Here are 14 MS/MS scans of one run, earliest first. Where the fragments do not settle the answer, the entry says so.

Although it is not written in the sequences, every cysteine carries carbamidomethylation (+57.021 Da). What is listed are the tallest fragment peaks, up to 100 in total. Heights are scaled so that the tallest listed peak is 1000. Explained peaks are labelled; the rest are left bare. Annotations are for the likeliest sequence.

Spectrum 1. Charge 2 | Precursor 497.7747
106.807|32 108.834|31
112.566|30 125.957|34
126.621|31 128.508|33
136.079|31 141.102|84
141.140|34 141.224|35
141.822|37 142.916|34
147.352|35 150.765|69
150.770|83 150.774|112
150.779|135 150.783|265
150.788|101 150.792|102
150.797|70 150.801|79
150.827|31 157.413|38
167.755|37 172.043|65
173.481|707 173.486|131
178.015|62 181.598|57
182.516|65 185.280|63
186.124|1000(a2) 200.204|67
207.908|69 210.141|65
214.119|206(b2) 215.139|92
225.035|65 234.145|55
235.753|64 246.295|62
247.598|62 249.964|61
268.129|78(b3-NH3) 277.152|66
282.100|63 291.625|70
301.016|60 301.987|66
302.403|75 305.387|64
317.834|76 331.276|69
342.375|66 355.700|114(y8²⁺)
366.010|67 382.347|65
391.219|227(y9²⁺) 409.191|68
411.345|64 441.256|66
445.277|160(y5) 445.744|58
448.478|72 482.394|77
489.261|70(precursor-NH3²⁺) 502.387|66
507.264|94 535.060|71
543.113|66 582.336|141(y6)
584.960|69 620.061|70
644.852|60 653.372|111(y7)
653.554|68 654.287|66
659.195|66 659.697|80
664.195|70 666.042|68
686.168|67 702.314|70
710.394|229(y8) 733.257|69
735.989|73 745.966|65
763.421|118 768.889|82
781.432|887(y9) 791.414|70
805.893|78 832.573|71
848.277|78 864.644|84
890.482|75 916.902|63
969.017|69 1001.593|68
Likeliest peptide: NVAGAHGLGAK
Estimated confidence: very high, 99%

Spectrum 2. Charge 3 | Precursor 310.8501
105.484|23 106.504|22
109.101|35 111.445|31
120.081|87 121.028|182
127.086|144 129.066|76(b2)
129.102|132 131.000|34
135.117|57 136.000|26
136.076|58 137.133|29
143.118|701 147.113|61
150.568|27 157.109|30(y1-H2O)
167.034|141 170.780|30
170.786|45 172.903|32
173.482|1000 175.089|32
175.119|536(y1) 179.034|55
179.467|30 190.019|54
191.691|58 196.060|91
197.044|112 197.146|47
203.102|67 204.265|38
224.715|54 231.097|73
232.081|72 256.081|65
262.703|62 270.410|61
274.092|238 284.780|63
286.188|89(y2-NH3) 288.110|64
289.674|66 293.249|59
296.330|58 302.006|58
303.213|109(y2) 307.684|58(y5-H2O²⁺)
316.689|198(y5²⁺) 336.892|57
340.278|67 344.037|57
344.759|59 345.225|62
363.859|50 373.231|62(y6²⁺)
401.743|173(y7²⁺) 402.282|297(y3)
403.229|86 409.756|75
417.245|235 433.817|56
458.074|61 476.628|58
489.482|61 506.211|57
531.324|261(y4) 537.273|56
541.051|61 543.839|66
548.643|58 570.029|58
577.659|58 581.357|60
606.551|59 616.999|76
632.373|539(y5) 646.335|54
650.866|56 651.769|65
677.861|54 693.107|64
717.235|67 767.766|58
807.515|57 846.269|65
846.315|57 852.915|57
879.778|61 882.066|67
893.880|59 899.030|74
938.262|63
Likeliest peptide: GAGITEVKR
Estimated confidence: very high, 99%

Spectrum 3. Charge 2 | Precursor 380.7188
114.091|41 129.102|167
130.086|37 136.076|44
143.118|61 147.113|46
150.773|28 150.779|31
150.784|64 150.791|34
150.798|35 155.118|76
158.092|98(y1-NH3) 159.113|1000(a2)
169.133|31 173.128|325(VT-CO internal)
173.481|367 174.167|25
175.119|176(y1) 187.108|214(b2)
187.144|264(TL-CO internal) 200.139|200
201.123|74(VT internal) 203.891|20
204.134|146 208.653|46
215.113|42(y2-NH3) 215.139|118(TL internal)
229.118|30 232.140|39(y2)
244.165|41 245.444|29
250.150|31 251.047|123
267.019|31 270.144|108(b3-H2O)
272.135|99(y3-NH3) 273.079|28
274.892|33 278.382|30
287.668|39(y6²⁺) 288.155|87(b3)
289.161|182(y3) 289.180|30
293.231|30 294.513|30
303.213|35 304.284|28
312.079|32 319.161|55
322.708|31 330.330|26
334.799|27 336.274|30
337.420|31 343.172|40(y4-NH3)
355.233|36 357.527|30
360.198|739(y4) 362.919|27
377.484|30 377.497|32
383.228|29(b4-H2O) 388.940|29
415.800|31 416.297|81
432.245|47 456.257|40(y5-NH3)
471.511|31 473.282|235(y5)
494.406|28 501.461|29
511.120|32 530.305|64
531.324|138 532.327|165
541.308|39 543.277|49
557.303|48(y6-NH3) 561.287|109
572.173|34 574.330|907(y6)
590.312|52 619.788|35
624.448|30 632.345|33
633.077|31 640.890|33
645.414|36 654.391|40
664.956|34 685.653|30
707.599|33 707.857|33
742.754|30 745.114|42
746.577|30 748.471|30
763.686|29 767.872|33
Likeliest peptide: SVTLAGGR
Estimated confidence: very high, 99%

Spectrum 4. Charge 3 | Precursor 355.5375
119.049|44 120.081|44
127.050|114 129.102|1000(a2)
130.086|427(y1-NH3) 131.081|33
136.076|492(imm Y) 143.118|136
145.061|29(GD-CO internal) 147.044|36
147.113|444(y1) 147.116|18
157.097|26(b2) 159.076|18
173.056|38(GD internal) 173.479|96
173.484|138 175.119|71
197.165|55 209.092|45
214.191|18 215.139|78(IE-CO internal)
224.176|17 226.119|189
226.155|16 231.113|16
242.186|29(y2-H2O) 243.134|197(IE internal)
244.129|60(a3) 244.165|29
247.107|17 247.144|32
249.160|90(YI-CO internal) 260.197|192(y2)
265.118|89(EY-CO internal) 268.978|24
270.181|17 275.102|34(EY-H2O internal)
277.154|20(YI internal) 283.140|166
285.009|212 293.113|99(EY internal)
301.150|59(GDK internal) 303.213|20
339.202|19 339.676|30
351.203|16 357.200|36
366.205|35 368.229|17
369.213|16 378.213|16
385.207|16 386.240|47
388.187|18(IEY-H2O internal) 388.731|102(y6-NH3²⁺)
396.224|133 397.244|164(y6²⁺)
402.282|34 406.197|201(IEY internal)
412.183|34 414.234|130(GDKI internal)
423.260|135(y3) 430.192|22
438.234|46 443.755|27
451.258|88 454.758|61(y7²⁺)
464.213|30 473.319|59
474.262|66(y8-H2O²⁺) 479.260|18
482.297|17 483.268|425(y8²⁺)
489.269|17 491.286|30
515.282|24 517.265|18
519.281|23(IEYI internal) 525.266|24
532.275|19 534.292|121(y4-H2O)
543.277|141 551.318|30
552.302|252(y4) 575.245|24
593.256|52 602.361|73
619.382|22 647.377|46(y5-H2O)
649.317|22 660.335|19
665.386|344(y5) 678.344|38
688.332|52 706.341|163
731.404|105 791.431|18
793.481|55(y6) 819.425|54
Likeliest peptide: VGDKIEYIK
Estimated confidence: very high, 99%

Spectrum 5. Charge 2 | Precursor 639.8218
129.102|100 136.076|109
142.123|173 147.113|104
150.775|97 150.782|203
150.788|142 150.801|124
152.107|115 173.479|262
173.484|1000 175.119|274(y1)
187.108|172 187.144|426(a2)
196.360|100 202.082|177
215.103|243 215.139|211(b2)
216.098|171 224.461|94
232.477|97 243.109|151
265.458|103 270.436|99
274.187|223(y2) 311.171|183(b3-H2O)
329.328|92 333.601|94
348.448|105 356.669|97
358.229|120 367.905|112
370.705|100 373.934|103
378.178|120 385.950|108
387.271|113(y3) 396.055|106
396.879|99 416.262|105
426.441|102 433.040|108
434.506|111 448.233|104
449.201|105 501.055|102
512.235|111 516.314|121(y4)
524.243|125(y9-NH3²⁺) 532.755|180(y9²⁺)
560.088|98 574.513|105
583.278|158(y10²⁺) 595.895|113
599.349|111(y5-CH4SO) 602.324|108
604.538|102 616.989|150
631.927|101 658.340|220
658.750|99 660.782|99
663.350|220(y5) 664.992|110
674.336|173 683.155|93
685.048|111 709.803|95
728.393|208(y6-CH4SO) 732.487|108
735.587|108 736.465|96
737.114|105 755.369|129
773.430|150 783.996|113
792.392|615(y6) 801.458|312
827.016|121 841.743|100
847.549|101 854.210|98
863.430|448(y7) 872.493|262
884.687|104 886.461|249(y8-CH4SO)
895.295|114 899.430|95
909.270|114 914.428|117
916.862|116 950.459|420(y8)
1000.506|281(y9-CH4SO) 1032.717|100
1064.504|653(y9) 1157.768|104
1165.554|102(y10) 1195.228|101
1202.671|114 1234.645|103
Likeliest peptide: LTNSAEM(ox)EIVR
Estimated confidence: very high, 99%
Apparently also in the isolation window: AGNYAANTVIQR [z=2] - 243.109 [b3], 416.262 [y3], 801.458 [y7], 872.493 [y8]

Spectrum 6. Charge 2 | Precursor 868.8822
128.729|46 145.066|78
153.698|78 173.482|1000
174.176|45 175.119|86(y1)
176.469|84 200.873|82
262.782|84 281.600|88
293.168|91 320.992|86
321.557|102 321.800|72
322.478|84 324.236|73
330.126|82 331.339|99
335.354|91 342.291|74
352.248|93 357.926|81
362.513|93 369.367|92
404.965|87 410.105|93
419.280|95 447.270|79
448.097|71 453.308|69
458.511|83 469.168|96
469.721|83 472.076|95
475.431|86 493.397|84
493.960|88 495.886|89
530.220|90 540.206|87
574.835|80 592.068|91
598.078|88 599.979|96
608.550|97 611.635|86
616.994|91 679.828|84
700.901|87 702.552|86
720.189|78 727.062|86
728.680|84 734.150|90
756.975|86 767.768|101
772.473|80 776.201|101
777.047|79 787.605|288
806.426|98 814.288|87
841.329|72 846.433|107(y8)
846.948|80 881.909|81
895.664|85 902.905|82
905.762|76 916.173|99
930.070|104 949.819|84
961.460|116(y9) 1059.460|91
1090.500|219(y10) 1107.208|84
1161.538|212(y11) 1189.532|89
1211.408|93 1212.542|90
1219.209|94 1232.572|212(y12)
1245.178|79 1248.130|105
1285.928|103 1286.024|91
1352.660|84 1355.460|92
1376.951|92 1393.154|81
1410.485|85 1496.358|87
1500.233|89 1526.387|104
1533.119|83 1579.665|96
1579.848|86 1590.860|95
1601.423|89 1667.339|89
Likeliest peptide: SDGSSAAAEDGSDVAELR
Estimated confidence: high, 90%

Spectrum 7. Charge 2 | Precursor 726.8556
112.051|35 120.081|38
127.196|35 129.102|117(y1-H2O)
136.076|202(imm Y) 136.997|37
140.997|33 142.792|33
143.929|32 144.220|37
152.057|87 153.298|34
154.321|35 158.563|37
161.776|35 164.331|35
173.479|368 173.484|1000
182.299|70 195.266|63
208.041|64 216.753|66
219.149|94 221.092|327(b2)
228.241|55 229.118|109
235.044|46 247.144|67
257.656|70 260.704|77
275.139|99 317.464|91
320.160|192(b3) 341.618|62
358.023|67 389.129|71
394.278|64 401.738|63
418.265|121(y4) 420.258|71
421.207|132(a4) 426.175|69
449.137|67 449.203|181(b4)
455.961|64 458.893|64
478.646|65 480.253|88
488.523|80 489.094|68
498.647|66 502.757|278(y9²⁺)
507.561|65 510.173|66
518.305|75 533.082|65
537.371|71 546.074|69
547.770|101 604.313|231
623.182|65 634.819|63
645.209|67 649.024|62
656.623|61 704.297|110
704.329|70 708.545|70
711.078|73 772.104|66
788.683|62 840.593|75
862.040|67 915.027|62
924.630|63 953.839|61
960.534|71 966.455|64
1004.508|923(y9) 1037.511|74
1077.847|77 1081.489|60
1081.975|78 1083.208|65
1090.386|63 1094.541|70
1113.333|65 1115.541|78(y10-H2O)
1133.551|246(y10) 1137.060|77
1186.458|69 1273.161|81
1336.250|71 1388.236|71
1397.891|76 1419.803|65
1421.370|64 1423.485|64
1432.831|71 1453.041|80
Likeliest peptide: YGVEPTECVSLAK
Estimated confidence: high, 90%

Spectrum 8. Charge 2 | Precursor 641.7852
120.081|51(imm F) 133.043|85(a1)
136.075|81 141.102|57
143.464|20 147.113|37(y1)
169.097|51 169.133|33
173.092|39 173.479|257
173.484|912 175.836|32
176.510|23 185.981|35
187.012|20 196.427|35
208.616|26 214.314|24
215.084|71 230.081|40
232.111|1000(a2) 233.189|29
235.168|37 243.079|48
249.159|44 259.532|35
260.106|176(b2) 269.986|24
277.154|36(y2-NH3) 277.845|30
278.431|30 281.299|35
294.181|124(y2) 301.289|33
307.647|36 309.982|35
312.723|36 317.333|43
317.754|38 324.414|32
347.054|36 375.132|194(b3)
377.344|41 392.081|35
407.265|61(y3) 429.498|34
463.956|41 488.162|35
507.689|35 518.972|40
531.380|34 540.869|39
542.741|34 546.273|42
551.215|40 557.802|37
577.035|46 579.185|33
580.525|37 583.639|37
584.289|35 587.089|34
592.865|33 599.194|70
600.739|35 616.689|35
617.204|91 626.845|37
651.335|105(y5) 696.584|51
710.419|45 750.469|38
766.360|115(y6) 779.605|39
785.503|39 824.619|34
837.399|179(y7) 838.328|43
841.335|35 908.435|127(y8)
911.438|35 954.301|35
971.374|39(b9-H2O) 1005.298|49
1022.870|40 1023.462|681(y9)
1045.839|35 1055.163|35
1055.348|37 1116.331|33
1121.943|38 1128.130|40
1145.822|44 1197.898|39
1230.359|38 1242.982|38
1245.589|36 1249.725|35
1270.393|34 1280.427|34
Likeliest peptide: CVDAADDEIFK
Estimated confidence: very high, 99%

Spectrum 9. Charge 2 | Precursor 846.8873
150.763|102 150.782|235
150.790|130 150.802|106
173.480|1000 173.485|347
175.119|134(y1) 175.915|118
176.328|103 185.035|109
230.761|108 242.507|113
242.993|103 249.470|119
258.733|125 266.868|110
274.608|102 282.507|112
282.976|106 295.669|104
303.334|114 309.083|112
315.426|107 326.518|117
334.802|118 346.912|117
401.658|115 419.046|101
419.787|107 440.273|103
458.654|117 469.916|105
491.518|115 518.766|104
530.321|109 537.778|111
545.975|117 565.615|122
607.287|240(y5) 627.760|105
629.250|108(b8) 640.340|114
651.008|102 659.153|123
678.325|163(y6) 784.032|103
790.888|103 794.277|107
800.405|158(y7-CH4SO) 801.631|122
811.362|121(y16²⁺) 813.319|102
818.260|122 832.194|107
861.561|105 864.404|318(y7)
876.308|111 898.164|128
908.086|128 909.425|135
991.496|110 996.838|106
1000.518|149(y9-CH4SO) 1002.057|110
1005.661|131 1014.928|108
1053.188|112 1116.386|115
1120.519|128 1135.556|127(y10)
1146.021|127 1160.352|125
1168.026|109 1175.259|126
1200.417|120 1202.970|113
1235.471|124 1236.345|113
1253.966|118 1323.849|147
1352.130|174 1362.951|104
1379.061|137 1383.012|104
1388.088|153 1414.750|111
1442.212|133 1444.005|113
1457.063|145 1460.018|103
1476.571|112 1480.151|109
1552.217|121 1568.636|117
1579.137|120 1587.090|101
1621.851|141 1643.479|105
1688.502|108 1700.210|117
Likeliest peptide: AGAGGDEASIWAGDLM(ox)R
Estimated confidence: high, 90%

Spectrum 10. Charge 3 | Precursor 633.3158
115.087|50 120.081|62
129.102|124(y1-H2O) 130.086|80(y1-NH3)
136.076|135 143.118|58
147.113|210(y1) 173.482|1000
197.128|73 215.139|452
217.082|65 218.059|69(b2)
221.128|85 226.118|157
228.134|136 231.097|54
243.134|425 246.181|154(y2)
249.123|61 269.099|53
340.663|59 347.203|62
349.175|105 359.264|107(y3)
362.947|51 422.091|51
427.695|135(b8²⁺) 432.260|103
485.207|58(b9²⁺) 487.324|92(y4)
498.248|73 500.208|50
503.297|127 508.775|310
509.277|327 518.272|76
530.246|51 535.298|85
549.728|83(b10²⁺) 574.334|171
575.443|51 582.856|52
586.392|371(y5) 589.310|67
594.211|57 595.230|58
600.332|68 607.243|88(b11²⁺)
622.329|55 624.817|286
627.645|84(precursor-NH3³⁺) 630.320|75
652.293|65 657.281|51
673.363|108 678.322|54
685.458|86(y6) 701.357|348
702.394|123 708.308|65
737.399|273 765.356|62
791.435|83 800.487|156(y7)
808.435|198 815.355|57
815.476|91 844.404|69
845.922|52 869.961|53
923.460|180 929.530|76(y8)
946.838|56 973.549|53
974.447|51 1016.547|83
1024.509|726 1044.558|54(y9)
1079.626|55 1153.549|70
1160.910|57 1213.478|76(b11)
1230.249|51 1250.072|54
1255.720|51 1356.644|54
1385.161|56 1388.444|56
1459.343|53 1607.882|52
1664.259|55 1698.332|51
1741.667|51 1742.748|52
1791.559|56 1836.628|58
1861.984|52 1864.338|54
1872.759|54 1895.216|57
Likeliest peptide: CGLSHGLEDEDVVQIVK
Estimated confidence: very high, 99%

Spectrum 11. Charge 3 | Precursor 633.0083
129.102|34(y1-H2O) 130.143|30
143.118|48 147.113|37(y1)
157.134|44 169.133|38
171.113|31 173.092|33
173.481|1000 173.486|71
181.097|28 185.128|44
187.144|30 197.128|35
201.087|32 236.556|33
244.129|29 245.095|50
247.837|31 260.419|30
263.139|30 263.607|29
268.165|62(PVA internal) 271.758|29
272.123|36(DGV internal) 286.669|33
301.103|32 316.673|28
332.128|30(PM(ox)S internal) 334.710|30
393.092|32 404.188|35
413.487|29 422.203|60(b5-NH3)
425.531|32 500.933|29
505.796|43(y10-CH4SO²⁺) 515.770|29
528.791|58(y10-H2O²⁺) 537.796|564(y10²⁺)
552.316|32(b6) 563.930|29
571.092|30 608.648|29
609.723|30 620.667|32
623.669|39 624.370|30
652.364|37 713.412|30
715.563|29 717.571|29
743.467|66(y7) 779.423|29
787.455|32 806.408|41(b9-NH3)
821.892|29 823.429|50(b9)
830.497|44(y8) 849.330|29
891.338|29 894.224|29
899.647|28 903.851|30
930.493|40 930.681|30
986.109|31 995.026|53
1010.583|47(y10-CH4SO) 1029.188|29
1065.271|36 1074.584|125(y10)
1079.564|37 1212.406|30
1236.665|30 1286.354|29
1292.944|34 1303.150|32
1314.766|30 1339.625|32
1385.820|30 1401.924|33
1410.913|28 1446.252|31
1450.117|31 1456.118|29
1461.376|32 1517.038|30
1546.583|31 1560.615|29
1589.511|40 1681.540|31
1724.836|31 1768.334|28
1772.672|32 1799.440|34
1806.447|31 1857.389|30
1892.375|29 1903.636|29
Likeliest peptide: GNPVAIDGVPM(ox)SPATILTK
Estimated confidence: high, 90%

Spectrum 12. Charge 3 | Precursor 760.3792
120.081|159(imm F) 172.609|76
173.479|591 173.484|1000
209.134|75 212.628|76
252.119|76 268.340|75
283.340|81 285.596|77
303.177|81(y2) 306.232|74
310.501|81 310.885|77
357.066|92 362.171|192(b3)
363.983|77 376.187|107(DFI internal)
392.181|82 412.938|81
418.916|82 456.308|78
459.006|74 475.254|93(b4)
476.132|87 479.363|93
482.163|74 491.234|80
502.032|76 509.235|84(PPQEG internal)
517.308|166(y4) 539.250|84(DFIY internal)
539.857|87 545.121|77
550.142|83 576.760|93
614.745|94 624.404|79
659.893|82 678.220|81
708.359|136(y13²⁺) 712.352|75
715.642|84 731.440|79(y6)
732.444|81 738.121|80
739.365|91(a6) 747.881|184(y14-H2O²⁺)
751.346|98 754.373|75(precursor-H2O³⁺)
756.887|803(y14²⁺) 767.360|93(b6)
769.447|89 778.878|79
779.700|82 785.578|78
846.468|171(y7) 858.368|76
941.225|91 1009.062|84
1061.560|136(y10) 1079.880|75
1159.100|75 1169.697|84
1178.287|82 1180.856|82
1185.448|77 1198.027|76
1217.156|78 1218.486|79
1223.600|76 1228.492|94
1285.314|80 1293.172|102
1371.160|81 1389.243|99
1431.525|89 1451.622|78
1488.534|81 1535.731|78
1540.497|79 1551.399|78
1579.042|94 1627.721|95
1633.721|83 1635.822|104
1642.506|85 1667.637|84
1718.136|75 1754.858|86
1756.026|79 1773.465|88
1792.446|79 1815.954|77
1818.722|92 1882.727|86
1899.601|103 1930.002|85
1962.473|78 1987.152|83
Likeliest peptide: VDFIYEPPQEGSADTLTLQR
Estimated confidence: high, 90%

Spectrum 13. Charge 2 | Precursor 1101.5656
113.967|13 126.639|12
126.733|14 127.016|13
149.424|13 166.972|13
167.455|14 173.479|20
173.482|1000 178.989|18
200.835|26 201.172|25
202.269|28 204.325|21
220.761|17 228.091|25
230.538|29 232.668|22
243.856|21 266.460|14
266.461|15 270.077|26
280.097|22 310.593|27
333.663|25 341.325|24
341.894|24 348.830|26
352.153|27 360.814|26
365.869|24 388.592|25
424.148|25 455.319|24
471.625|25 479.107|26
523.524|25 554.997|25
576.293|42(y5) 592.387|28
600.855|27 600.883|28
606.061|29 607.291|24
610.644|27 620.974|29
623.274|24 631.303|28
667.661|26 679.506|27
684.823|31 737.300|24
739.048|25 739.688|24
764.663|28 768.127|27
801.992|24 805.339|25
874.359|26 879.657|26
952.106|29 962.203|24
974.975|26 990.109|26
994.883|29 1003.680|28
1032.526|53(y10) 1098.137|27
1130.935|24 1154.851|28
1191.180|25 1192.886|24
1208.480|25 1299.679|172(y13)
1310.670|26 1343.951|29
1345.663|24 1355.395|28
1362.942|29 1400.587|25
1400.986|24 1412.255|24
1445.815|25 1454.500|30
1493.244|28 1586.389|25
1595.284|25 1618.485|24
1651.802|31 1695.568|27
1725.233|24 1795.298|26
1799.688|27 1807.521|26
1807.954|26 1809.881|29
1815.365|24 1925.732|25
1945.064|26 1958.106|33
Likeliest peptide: TLSIDEMLPAVSQGAIGIACR
Estimated confidence: low, 60%

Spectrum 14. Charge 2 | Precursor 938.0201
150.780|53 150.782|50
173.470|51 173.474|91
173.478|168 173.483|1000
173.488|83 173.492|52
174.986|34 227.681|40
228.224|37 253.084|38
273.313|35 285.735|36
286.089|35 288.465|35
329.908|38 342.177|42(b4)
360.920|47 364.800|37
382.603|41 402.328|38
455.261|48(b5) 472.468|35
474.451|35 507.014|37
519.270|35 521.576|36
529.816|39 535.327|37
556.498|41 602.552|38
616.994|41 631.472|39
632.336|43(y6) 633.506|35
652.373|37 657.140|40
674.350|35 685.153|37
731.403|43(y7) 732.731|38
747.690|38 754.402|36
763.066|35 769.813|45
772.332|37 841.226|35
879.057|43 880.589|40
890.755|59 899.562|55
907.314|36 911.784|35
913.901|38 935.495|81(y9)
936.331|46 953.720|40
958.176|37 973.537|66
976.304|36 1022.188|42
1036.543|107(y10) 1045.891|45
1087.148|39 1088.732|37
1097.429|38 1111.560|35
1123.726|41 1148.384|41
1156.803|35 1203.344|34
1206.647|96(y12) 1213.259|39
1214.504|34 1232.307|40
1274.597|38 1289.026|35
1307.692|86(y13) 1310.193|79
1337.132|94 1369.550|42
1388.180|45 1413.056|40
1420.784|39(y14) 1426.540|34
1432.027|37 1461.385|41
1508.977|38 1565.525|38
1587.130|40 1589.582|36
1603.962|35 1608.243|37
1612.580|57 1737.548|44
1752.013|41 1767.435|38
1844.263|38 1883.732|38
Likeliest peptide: GANVLLTGITGFVGSELAR
Estimated confidence: high, 90%

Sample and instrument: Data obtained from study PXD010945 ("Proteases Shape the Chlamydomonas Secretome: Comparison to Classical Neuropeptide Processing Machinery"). This sample is of Chlamydomonas reinhardtii origin. Sample conditions: material: soluble secretome of mating gametes; extract: SDS-PAGE gel slice, tryptic digest. Enzymatic digestion was performed using trypsin. Mass spectrometer Orbitrap Fusion, fragmentation HCD.